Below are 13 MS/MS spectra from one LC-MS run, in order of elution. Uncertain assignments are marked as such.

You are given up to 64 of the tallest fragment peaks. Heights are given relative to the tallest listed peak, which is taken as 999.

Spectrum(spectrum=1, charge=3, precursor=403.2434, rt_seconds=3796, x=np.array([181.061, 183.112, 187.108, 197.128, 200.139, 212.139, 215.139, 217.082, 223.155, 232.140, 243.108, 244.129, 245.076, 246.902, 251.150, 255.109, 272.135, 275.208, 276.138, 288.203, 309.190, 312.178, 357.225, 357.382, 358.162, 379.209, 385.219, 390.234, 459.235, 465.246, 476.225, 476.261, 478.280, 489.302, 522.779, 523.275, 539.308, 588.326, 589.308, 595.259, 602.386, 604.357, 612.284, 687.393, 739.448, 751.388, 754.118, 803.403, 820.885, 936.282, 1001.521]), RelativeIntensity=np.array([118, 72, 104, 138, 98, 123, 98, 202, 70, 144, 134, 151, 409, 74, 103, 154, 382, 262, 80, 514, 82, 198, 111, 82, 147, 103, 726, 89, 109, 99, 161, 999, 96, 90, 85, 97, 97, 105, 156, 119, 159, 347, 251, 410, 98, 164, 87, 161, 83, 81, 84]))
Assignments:
- 275.208: y2
- 390.234: y3
- 489.302: y4
- 602.386: y5
- 739.448: y6
- 187.108: y3-NH3++
- 539.308: y9-NH3++
- 588.326: b5-H2O
- 589.308: b5-NH3
Leading candidate: IQNIHLVDKK - very likely
Explained intensity: 13%; Backbone bonds with an ion: 5 of 9; Species: Chlorobaculum tepidum; Measured neutral mass: 1206.708 Da; Residues the ladder does not order: I1-I4
Likely interfering peptide: VDEIM[Oxidation]KPGFR, charge 3, m/z 403.21; its peaks: y3 379.209, y4 476.261, y5 604.357, y6 751.388

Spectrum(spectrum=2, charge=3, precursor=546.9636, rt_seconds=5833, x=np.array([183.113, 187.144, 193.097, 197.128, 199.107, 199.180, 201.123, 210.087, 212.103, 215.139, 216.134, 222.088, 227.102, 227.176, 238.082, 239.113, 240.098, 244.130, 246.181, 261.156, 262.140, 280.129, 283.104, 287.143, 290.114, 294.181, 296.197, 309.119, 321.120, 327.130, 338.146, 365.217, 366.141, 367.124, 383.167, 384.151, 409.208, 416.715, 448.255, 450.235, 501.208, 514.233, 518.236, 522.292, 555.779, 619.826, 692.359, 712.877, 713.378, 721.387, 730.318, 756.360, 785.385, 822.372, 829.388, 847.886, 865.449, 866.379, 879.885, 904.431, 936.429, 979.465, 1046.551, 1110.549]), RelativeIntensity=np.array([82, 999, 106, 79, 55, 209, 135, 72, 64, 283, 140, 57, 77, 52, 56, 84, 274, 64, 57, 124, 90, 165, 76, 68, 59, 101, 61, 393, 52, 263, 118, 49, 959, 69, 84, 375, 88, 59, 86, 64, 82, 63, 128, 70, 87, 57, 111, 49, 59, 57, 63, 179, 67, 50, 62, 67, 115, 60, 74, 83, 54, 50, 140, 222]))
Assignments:
- 514.233: y4
- 785.385: y7
- 1110.549: y10
- 555.779: y10++
- 619.826: y11++
- 712.877: y13++
- 215.139: b2
- 450.235: y4-CH4SO
- 721.387: y7-CH4SO
- 1046.551: y10-CH4SO
- 197.128: b2-H2O
- 296.197: b3-H2O
- 187.144: a2
- 713.378: y13++ iso1
Leading candidate: TLVSKPEVGTIYM[Oxidation]GK - very likely
Explained intensity: 27%; Backbone bonds with an ion: 5 of 14; Species: Chlorobaculum tepidum; Measured neutral mass: 1637.869 Da; Residues the ladder does not order: T1-L2, V3-S4, P6-V8, G9-I11, Y12-K15

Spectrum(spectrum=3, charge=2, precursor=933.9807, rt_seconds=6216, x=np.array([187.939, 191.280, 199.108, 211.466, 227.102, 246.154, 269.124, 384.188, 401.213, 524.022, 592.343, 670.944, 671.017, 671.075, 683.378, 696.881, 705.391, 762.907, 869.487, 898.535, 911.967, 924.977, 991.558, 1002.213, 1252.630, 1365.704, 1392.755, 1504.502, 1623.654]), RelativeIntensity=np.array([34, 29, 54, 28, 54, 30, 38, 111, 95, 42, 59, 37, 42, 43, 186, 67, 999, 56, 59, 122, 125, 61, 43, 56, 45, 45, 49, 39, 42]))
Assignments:
- 401.213: y3
- 898.535: y8
- 592.343: y10++
- 705.391: y12++
- 762.907: y13++
- 1252.630: b12
- 1365.704: b13
- 384.188: y3-NH3
- 1392.755: y12-NH3
- 696.881: y12-NH3++
- 924.977: precursor-H2O++
- 199.108: internal TP
- 227.102: internal PE
Leading candidate: GVGEDPEREGLLLTPER - very likely
Explained intensity: 68%; Backbone bonds with an ion: 7 of 16; Species: Chlorobaculum tepidum; Measured neutral mass: 1865.947 Da; Residues the ladder does not order: G1-E4, P6-E7, R8-E9, G10-L12, P15-R17

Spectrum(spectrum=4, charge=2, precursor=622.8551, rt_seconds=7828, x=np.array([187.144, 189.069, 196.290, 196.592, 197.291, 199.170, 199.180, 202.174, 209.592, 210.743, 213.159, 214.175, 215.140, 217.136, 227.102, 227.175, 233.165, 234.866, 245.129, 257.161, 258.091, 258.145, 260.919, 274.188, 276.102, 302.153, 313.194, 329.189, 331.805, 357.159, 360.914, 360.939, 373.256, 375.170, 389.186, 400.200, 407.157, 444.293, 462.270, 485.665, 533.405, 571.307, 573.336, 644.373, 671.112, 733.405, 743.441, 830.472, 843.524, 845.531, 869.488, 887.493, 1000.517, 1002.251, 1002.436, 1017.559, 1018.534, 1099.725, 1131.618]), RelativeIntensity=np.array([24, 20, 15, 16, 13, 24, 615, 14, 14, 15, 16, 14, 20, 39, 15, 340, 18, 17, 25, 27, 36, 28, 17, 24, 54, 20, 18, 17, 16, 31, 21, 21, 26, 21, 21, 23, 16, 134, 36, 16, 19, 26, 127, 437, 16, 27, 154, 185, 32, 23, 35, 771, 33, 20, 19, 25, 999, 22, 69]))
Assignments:
- 274.188: y2
- 373.256: y3
- 444.293: y4
- 573.336: y5
- 644.373: y6
- 743.441: y7
- 830.472: y8
- 887.493: y9
- 1018.534: y10
- 1131.618: y11
- 227.175: b2
- 257.161: y2-NH3
- 869.488: y9-H2O
- 1000.517: y10-H2O
- 199.180: a2
- 189.069: internal MG
- 258.091: internal MGS-H2O
- 258.145: internal SVA
- 276.102: internal MGS
- 302.153: internal LMG
- 375.170: internal MGSV
- 389.186: internal LMGS
Leading candidate: LLMGSVAEAVVR - near certain
Explained intensity: 85%; Backbone bonds with an ion: 10 of 11; Species: Chlorobaculum tepidum; Measured neutral mass: 1243.696 Da; Residues the ladder does not order: V11-R12

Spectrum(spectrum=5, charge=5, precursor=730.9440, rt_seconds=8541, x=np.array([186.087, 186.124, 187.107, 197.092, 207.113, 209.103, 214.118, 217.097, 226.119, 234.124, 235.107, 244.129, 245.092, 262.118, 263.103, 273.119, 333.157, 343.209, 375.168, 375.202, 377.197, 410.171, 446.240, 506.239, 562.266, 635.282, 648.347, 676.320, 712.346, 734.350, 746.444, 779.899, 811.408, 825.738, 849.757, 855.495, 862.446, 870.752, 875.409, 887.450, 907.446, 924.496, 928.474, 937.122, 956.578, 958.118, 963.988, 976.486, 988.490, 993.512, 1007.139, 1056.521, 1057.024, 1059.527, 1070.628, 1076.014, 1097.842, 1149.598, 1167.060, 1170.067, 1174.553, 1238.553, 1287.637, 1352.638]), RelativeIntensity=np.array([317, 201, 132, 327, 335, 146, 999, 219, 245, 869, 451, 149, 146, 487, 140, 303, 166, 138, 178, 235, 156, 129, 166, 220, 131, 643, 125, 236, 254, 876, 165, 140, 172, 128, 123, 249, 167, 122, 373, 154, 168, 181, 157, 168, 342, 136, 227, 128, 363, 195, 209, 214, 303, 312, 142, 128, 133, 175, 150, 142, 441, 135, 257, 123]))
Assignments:
- 377.197: y3
- 506.239: y4
- 635.282: y5
- 734.350: y6
- 862.446: y7
- 976.486: y8
- 562.266: y9++
- 1238.553: y10
- 676.320: y11++
- 1076.014: y19++
- 214.118: b2
- 1059.527: y9-CH4SO
- 1174.553: y10-CH4SO
- 1287.637: y11-CH4SO
- 197.092: b2-NH3
- 186.124: a2
- 273.119: internal SGQ
- 333.157: internal GQF
- 410.171: internal FFD
Leading candidate: VNFSGQFFDAHSYGVDKETGIIDM[Oxidation]NKVEEMAR - very likely
Explained intensity: 38%; Backbone bonds with an ion: 11 of 31; Species: Chlorobaculum tepidum; Measured neutral mass: 3649.684 Da; Residues the ladder does not order: V1-N2, F3-Y13, G14-I21, M30-R32

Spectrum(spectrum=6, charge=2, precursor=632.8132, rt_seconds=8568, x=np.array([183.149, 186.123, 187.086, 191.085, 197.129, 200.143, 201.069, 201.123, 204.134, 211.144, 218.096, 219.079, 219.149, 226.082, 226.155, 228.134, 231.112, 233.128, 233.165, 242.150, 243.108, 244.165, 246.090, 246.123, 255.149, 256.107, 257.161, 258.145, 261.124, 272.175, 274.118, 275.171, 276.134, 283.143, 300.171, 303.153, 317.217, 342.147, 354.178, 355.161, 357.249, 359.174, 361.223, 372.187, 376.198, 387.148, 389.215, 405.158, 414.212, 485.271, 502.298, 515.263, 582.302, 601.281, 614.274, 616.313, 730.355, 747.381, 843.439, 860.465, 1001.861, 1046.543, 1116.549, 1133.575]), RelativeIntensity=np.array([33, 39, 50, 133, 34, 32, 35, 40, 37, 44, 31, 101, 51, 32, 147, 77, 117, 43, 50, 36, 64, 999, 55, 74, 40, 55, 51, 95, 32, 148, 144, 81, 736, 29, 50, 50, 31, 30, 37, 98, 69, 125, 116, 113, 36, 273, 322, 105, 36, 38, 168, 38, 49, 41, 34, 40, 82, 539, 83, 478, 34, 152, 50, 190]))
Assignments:
- 275.171: y2
- 389.215: y3
- 502.298: y4
- 747.381: y6
- 860.465: y7
- 1046.543: y8
- 1133.575: y9
- 219.079: b2
- 405.158: b3
- 257.161: y2-H2O
- 258.145: y2-NH3
- 372.187: y3-NH3
- 485.271: y4-NH3
- 616.313: y5-NH3
- 730.355: y6-NH3
- 843.439: y7-NH3
- 515.263: y8-NH3++
- 1116.549: y9-NH3
- 201.069: b2-H2O
- 387.148: b3-H2O
- 614.274: b5-H2O
- 191.085: a2
- 218.096: internal NM-CO
- 228.134: internal LN
- 243.108: internal NQ
- 246.090: internal NM
- 246.123: internal SW-CO
- 256.107: internal SW-H2O
- 272.175: internal WL-CO
- 274.118: internal SW
- 300.171: internal WL
- 359.174: internal LNM
- 414.212: internal WLN
Leading candidate: MSWLNMLNQK - near certain
Explained intensity: 56%; Backbone bonds with an ion: 7 of 9; Species: Chlorobaculum tepidum; Measured neutral mass: 1263.612 Da; Residues the ladder does not order: N5-M6, Q9-K10

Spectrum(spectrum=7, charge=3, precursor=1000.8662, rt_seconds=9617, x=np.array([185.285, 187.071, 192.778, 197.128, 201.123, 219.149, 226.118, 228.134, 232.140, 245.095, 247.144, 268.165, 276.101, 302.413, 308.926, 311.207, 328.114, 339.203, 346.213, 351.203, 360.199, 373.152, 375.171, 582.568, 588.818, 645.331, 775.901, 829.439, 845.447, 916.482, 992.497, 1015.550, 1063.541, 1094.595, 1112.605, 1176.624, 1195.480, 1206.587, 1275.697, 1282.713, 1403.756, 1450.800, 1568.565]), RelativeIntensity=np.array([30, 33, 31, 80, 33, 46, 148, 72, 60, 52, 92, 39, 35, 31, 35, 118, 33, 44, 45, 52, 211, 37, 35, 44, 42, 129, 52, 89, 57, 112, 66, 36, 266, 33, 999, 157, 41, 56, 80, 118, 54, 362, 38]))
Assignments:
- 360.199: y3
- 645.331: y6
- 845.447: y8
- 916.482: y9
- 1015.550: y10
- 1112.605: y11
- 1282.713: y13
- 1450.800: y15
- 829.439: b8
- 992.497: b9
- 1063.541: b10
- 1176.624: b11
- 588.818: b11++
- 1275.697: b12
- 1403.756: b13
- 775.901: b14++
- 1094.595: y11-H2O
- 311.207: b3-H2O
- 197.128: internal PV
- 201.123: internal LS
- 226.118: internal PAG
- 228.134: internal VQ
- 245.095: internal M[Oxidation]P
- 268.165: internal GIP
- 276.101: internal QM[Oxidation]
- 339.203: internal PAGI
- 373.152: internal QM[Oxidation]P
- 375.171: internal VQM[Oxidation]
Leading candidate: KLSGQDSLYAIVQM[Oxidation]PAGIPVATVGIDNAR - near certain
Explained intensity: 84%; Backbone bonds with an ion: 14 of 28; Species: Chlorobaculum tepidum; Measured neutral mass: 2999.577 Da; Residues the ladder does not order: K1-L8, P15-A16, G17-I18, T22-V23, G24-D26, N27-R29

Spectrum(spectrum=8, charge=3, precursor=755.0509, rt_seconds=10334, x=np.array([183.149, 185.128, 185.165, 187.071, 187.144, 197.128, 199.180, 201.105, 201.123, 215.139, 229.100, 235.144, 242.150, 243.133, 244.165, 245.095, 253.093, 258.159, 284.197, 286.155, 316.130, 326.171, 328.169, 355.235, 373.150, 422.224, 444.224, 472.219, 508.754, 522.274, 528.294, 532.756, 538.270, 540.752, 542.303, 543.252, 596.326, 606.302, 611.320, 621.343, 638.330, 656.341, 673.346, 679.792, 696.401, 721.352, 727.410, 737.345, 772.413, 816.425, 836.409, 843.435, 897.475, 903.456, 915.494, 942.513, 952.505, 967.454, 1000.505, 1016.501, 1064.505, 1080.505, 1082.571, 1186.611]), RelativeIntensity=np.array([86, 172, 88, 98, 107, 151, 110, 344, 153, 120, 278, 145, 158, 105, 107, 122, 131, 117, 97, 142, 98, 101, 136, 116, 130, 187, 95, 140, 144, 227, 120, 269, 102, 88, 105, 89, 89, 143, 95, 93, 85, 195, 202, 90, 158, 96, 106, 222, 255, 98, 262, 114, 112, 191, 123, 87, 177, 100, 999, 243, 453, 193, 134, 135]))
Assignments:
- 606.302: y5
- 737.345: y6
- 836.409: y7
- 967.454: y8
- 1064.505: y9
- 532.756: y9++
- 185.128: b2
- 242.150: b3
- 355.235: b4
- 696.401: b7
- 843.435: b8
- 942.513: b9
- 542.303: y5-CH4SO
- 673.346: y6-CH4SO
- 772.413: y7-CH4SO
- 903.456: y8-CH4SO
- 1000.505: y9-CH4SO
- 1186.611: y11-CH4SO
- 1082.571: b11-H2O
- 284.197: internal GLL
- 328.169: internal VPM
Leading candidate: LAGLLNNM[Oxidation]VASVPMVMNAVM[Oxidation]R - very likely
Explained intensity: 44%; Backbone bonds with an ion: 11 of 20; Species: Chlorobaculum tepidum; Measured neutral mass: 2262.131 Da; Residues the ladder does not order: L1-A2, L5-N7, A10-V12, N17-R21

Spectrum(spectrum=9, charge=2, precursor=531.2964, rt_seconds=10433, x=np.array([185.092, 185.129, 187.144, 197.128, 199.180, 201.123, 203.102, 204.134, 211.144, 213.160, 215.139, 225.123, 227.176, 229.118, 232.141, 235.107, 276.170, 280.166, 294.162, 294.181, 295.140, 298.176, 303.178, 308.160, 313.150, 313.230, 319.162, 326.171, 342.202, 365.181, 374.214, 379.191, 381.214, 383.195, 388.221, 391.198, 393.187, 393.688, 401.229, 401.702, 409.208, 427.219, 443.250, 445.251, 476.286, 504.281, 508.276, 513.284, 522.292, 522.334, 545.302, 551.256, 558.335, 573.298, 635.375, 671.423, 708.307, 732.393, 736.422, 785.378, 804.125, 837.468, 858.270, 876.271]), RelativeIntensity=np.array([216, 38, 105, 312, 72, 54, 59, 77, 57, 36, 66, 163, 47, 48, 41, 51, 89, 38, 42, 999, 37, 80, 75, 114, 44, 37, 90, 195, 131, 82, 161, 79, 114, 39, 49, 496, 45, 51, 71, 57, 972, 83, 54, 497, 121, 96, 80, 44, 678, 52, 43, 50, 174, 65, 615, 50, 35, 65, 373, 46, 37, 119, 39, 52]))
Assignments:
- 294.181: y2
- 409.208: y3
- 522.292: y4
- 635.375: y5
- 736.422: y6
- 837.468: y7
- 225.123: b2
- 326.171: b3
- 427.219: b4
- 276.170: y2-H2O
- 391.198: y3-H2O
- 504.281: y4-H2O
- 308.160: b3-H2O
- 197.128: a2
- 298.176: a3
- 185.092: internal TT-H2O
- 187.144: internal LT-CO
- 199.180: internal LL-CO
- 201.123: internal LD-CO
- 203.102: internal TT
- 215.139: internal LT
- 227.176: internal LL
- 229.118: internal LD
- 342.202: internal LLD
- 443.250: internal TLLD
Leading candidate: [Gln->pyro-Glu]-QLTTLLDFK - near certain
Explained intensity: 69%; Backbone bonds with an ion: 6 of 8; Species: Chlorobaculum tepidum; Measured neutral mass: 1060.578 Da; Residues the ladder does not order: Q1-L2, F8-K9

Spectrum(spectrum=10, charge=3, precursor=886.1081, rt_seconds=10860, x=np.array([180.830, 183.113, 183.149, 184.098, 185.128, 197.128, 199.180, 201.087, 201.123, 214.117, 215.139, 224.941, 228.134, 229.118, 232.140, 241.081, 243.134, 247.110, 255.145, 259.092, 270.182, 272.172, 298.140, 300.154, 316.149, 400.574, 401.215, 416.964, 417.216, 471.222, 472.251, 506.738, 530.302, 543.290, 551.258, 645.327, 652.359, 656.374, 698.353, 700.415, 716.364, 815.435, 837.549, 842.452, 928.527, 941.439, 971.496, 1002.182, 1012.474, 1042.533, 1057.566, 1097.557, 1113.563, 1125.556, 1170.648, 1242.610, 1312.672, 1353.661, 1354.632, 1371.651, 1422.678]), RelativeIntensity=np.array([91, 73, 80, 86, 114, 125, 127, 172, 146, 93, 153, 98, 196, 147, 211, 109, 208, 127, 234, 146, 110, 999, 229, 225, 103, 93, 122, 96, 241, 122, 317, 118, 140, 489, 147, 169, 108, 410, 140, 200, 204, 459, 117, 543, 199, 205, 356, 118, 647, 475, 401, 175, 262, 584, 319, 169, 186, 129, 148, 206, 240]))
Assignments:
- 272.172: y2
- 401.215: y3
- 472.251: y4
- 543.290: y5
- 656.374: y6
- 842.452: y7
- 971.496: y8
- 1042.533: y9
- 1113.563: y10
- 1242.610: y11
- 1371.651: y12
- 270.182: b3
- 417.216: b4
- 530.302: b5
- 716.364: b7
- 815.435: b8
- 255.145: y2-NH3
- 1354.632: y12-NH3
- 698.353: b7-H2O
- 185.128: internal LA
- 201.087: internal EA
- 201.123: internal EV-CO
- 214.117: internal VGG
- 215.139: internal LE-CO
- 228.134: internal NL
- 229.118: internal EV
- 241.081: internal EE-H2O
- 243.134: internal LE
- 247.110: internal VM[Oxidation]
- 259.092: internal EE
- 298.140: internal AEP
- 300.154: internal IGE
Leading candidate: AVVM[Oxidation]IGEVGGNLEEEAAEWLAAEPR - very likely
Explained intensity: 60%; Backbone bonds with an ion: 16 of 24; Species: Chlorobaculum tepidum; Measured neutral mass: 2655.302 Da; Residues the ladder does not order: A1-V3, G6-E7, G9-E13, P24-R25
Likely interfering peptide: ERYESYLALLDSLAE, charge 2, m/z 886.44; its peaks: b7 941.439, b8 1012.474, b9 1125.556, b11 1353.661

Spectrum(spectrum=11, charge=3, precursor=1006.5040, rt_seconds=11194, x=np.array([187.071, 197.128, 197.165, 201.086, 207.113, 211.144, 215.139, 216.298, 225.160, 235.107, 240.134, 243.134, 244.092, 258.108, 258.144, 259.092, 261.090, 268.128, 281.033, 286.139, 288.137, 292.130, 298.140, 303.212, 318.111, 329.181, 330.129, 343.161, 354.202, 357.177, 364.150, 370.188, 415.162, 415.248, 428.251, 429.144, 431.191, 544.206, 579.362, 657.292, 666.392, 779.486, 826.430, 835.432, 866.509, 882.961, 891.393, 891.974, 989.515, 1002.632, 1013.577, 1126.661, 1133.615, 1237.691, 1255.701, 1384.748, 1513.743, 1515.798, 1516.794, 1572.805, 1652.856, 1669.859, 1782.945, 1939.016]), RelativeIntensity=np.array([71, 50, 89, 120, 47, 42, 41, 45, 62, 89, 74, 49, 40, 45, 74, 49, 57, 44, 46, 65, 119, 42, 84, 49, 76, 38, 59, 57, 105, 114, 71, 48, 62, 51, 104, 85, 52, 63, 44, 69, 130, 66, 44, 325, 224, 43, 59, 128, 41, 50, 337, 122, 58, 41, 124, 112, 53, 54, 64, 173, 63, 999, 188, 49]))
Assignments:
- 303.212: y2
- 579.362: y4
- 666.392: y5
- 866.509: y7
- 1013.577: y8
- 1126.661: y9
- 1255.701: y10
- 1384.748: y11
- 1515.798: y12
- 1572.805: y13
- 1669.859: y14
- 835.432: y14++
- 1782.945: y15
- 891.974: y15++
- 1939.016: y17
- 357.177: b4
- 1237.691: y10-H2O
- 826.430: y14-H2O++
- 882.961: y15-H2O++
- 329.181: a4
- 187.071: internal EG
- 201.086: internal AE
- 207.113: internal YA-CO
- 211.144: internal LP
- 215.139: internal IE-CO
- 235.107: internal YA
- 243.134: internal IE
- 259.092: internal EE
- 261.090: internal EM
- 268.128: internal EGV-H2O
- 286.139: internal EGV
- 288.137: internal MGV
- 318.111: internal EMG
- 330.129: internal AEE
- 364.150: internal YAE
- 415.162: internal PGME
- 544.206: internal PGMEE
- 657.292: internal PGMEEL
- 1516.794: y12 iso1
Leading candidate: GIEGVYAEEMGVLPGMEELFSLSYIKR - near certain
Explained intensity: 75%; Backbone bonds with an ion: 14 of 26; Species: Chlorobaculum tepidum; Measured neutral mass: 3016.490 Da; Residues the ladder does not order: G1-G4, V5-M10, G11-V12, S21-L22, Y24-I25, K26-R27

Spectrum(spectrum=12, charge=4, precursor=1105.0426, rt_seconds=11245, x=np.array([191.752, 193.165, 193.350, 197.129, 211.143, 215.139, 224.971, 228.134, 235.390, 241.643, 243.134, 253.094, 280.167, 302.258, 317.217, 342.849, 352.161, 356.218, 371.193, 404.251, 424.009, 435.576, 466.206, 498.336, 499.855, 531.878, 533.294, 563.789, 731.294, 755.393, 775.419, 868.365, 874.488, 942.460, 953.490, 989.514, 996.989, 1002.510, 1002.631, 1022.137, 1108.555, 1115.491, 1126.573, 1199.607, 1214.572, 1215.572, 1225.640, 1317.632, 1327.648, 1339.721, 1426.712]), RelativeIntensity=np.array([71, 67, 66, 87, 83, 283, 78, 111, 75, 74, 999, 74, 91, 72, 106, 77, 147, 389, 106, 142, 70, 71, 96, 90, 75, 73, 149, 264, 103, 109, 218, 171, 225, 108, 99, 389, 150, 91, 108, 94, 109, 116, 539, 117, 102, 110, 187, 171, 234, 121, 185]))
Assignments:
- 317.217: y3
- 404.251: y4
- 533.294: y5
- 775.419: y7
- 874.488: y8
- 989.514: y9
- 1126.573: y10
- 563.789: y10++
- 1225.640: y11
- 1199.607: y22++
- 243.134: b2
- 356.218: b3
- 755.393: b7
- 215.139: a2
- 197.129: internal PV
- 228.134: internal NI
- 253.094: internal DH
- 352.161: internal VHD
Leading candidate: LELIGDNIFHHYVESDHPVTLNSMSTELVHDVLEESGIK - very likely
Explained intensity: 57%; Backbone bonds with an ion: 12 of 38; Species: Chlorobaculum tepidum; Measured neutral mass: 4416.141 Da; Residues the ladder does not order: L1-E2, I4-N7, I8-H17, P18-L28, L33-E34, G37-K39

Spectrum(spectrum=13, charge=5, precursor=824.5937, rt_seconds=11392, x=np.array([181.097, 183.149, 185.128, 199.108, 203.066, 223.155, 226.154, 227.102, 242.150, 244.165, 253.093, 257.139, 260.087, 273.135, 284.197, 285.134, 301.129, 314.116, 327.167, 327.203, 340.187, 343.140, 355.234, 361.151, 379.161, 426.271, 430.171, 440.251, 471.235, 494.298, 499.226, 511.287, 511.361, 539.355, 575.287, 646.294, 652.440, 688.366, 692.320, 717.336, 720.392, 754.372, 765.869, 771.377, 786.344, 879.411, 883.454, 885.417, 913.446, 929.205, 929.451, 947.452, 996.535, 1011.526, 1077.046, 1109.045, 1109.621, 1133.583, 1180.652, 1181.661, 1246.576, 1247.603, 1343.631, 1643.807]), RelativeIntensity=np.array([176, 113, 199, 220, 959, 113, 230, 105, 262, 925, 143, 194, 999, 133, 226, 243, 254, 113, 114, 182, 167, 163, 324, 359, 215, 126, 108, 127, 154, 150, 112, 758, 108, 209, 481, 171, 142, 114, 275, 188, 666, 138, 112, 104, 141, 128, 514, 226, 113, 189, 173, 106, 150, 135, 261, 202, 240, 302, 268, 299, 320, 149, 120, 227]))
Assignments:
- 244.165: y2
- 575.287: y5
- 688.366: y6
- 1109.045: y18++
- 203.066: b2
- 260.087: b3
- 226.154: y2-H2O
- 327.203: y3-CH4SO
- 511.287: y5-CH4SO
- 1077.046: y18-CH4SO++
- 646.294: b12-H2O++
- 499.226: internal PTYH
- 717.336: internal PTYHFA
Leading candidate: SDGFPTYHFASVIDDHLMEFTHIIRGEEWLPSM[Oxidation]PK - toss-up
Measured neutral mass: 4117.932 Da
Likely interfering peptide: IGLALALLYPELFSK, charge 2, m/z 824.49; its peaks: b3 284.197, b4 355.234, y4 494.298, b6 539.355, b7 652.440, y6 720.392, y7 883.454, y8 996.535, y9 1109.621, y10 1180.652

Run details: The sample is from Chlorobaculum tepidum TLS. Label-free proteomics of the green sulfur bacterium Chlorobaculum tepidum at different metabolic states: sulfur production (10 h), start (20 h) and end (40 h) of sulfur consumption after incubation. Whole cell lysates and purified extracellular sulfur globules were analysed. Sample details: material: whole cell lysate; time: 20 hours post incubation. The protease used was trypsin. Note that fragmentation was by HCD.